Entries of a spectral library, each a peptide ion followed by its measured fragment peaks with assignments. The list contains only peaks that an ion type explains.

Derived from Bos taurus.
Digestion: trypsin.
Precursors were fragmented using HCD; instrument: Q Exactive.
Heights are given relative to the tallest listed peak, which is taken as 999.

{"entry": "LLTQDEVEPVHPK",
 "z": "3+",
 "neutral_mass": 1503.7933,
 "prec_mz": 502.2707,
 "peakList": [[147.1129, 999, "y1"], [199.1804, 544, "a2"], [227.1756, 145, "b2"], [244.1654, 363, "y2"], [289.1773, 188, "y5++"], [381.2245, 124, "y3"], [577.3469, 603, "y5"], [682.3362, 105, "b6-H2O"], [688.3773, 207, "y6-H2O"], [700.3502, 115, "b6"], [805.4518, 108, "y7"], [1049.5276, 111, "y9"]]}
Match confidence: very high, 99%

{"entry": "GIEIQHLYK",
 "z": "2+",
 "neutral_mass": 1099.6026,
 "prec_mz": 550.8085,
 "peakList": [[143.1180, 925, "a2"], [147.1127, 843, "y1"], [171.1129, 999, "b2"], [300.1553, 258, "b3"], [465.7566, 163, "y7++"], [678.3541, 185, "b6"], [791.4326, 157, "b7"], [930.5073, 814, "y7"]]}
Match confidence: high, 90%

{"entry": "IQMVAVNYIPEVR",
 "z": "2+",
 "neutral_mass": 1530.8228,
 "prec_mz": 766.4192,
 "peakList": [[171.1136, 100, "int. VA"], [175.1189, 262, "y1"], [242.1499, 999, "b2"], [274.1874, 384, "y2"], [359.1741, 109, "int. QMV"], [373.1907, 412, "b3"], [472.2635, 105, "b4"], [500.2837, 752, "y4"], [543.2949, 123, "b5"], [613.3647, 169, "y5"], [776.4290, 204, "y6"], [890.4675, 651, "y7"], [989.5483, 439, "y8"], [1060.5780, 820, "y9"], [1159.6418, 387, "y10"], [1290.6821, 588, "y11"]]}
Match confidence: very high, 99%

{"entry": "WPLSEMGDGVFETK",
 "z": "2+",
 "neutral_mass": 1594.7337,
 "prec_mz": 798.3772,
 "peakList": [[147.1127, 453, "y1"], [159.0916, 689, "imm(W)"], [248.1601, 498, "y2"], [256.1451, 243, "a2"], [284.1388, 278, "b2"], [359.1942, 170, "y3-H2O"], [377.2039, 155, "y3"], [397.2248, 504, "b3"], [524.2707, 420, "y4"], [595.2874, 159, "b5-H2O"], [680.3643, 451, "y6"], [705.3438, 442, "y13++"], [789.8610, 358, "p-NH3++"], [790.3630, 415, "p-NH3++ isotope"], [852.4135, 647, "y8"], [983.4514, 419, "y9"], [1199.5300, 999, "y11"], [1312.6088, 595, "y12"], [1409.6597, 318, "y13"]]}
Match confidence: very high, 99%

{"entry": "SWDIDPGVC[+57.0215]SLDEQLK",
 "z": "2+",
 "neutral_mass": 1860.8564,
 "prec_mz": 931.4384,
 "peakList": [[147.1129, 88, "y1"], [159.0921, 73, "imm(W)"], [246.1242, 252, "a2"], [274.1187, 397, "b2"], [302.1130, 57, "int. WD"], [389.1455, 750, "b3"], [502.2263, 74, "b4"], [517.2971, 93, "y4"], [617.2564, 137, "b5"], [623.3101, 278, "y11++"], [632.3246, 83, "y5"], [832.4385, 74, "y7"], [870.3958, 79, "b8"], [992.4736, 236, "y8"], [1148.5657, 118, "y10"], [1245.6146, 999, "y11"], [1360.6337, 184, "y12"], [1588.7587, 64, "y14"]]}
Match confidence: very high, 99%